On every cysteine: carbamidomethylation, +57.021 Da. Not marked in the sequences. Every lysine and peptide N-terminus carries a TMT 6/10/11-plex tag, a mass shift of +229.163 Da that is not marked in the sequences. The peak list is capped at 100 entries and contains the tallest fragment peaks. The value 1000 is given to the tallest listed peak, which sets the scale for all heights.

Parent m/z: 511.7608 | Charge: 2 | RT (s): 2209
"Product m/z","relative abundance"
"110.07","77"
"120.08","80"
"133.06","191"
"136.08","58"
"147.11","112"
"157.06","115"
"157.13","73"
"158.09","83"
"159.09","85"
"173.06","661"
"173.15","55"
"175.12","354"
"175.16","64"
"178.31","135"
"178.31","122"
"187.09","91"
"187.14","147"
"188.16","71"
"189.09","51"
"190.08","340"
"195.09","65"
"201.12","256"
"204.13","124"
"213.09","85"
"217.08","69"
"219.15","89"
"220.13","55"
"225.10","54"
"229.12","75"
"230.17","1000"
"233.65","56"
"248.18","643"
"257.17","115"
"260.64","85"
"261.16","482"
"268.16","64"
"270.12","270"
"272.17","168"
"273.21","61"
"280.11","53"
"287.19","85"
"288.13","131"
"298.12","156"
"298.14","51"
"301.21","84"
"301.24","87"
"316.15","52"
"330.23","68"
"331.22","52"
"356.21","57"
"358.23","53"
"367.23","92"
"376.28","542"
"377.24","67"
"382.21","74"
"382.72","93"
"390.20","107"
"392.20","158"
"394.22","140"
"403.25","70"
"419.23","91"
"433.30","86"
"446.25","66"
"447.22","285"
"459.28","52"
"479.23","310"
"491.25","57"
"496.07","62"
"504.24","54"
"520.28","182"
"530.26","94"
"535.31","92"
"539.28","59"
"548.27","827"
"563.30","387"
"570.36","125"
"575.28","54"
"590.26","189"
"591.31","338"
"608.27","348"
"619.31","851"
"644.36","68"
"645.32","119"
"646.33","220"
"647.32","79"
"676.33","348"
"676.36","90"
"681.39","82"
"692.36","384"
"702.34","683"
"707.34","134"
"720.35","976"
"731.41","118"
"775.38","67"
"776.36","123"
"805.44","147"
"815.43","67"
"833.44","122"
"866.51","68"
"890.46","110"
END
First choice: GCTATLGN (prob. 99%)
Modifications: only the fixed ones | Elemental formula: C38[13C]4H72N11[15N]O15S | Theoretical neutral mass: 1021.5065 Da | Error: +0.5 ppm | Share of listed intensity explained: 42% | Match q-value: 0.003 | Neutral mass: 1021.507 Da | Termini: one end was not made by the enzyme | Order not fixed by the main ion series: none
Peak identities: y1 133.06 | y2-17 173.06 | y2 190.08 | whole tag 230.17 | b1 287.19 | a2 419.23 | b2 447.22 | a3 520.28 | b3-18 530.26 | b3 548.27 | a4 591.31 | b4 619.31 | a5 692.36 | b5-18 702.34 | b5 720.35 | a6 805.44 | b6-18 815.43 | b6 833.44 | b7 890.46

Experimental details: Biological source: Mus musculus. Conditions of this sample: material: jejunal tissue. Proteins were digested with trypsin. Instrument: Orbitrap Fusion Lumos (fragmentation by HCD).